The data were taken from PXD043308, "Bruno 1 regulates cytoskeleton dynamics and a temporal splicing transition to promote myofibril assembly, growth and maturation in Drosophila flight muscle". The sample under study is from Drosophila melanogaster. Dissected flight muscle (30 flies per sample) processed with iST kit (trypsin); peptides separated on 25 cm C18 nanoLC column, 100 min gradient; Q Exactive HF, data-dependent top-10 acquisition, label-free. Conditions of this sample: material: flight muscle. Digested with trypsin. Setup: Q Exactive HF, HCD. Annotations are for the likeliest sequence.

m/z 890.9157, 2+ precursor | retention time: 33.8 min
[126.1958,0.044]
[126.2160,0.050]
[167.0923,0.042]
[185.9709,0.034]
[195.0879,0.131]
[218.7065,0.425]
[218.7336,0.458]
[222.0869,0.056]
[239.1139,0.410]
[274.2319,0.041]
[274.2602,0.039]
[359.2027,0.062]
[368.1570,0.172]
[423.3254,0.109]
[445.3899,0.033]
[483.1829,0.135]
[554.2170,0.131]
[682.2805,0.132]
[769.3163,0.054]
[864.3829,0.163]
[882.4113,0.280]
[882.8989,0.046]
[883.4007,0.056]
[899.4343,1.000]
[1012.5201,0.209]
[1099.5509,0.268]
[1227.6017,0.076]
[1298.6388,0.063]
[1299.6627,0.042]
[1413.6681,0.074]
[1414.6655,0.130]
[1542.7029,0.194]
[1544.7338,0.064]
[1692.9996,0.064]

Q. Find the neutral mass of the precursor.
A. 1779.817 Da; that is (m/z − 1.00728) times 2.

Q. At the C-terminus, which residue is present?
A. Arginine [R].

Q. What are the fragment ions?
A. 359.2027: y(3) +PSR, 899.4343: y(9), 1012.5201: y(10) +L, 1099.5509: y(11) +S, 1227.6017: y(12) +Q, 1298.6388: y(13) +A, 1413.6681: y(14) +D, 1542.7029: y(15) +E, 239.1139: b(2) +TH, 368.1570: b(3) +E, 483.1829: b(4) +D, 554.2170: b(5) +A, 682.2805: b(6) +Q, 769.3163: b(7) +S, 882.4113: b(8) +L, 864.3829: b(8)-18

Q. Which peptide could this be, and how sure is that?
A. THEDAQSLPGNSANPSR (confident)

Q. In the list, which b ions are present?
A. b2, b3, b4, b5, b6, b7 and b8.

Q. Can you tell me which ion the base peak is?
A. The peak at m/z 899.4343 comes from y(9), that is, the last 9 residues (PGNSANPSR), charge 1+.

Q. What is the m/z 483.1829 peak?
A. m/z 483.1829 is b(4): the first 4 residues (THED), charge 1+.